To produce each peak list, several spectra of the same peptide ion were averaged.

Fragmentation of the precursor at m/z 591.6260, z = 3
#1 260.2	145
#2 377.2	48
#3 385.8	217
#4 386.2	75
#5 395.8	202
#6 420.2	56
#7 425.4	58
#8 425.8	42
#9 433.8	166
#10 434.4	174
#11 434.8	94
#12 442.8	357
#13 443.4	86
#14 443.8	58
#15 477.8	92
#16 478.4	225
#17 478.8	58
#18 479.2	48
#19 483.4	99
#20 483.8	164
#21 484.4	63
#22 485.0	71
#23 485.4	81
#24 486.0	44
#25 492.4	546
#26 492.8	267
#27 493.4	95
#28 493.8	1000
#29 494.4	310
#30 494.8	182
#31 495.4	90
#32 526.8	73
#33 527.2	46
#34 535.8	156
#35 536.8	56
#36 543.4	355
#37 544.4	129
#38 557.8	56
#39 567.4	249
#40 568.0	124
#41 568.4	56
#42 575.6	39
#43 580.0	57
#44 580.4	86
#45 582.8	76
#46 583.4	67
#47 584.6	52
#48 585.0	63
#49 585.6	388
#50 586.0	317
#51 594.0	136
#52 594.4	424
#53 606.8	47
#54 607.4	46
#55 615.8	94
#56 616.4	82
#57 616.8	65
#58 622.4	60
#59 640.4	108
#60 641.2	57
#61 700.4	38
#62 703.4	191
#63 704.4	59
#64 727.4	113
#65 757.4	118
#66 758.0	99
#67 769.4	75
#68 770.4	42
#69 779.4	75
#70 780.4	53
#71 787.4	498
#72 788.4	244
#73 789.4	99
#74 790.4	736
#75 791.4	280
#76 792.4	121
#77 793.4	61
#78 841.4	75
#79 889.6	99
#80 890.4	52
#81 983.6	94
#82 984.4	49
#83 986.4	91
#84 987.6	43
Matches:
#1 NTSHTVFPVSC[Carbamidomethyl]PADLK - high, 99%
Mods: carbamidomethylation on C11 | Monoisotopic mass: 1771.8563 Da | Matched intensity: 55%
Ions assigned: y2 = 260.2, y7++ = 395.8, b8-H2O++ = 433.8, b8++ = 442.8, b9-H2O++ = 483.4, b9++ = 492.4, y9++ = 493.8, b10++ = 535.8, y5 = 543.4, y5 isotope = 544.4, y10++ = 567.4, precursor-H2O+++ = 585.6, b11++ = 615.8, b6-H2O = 622.4, b6 = 640.4, y6 = 703.4, y6 isotope = 704.4, b14++ = 757.4, b7-H2O = 769.4, y14++ = 779.4, b7 = 787.4, b7 isotope = 788.4, y7 = 790.4, y7 isotope = 791.4, y8 = 889.6, y8 isotope = 890.4, b9 = 983.6, b9 isotope = 984.4, y9 = 986.4, y9 isotope = 987.6

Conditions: The sample was sourced from Danio rerio. Fragmented using CID. Fragment masses are of low resolution, good to about 0.5 m/z.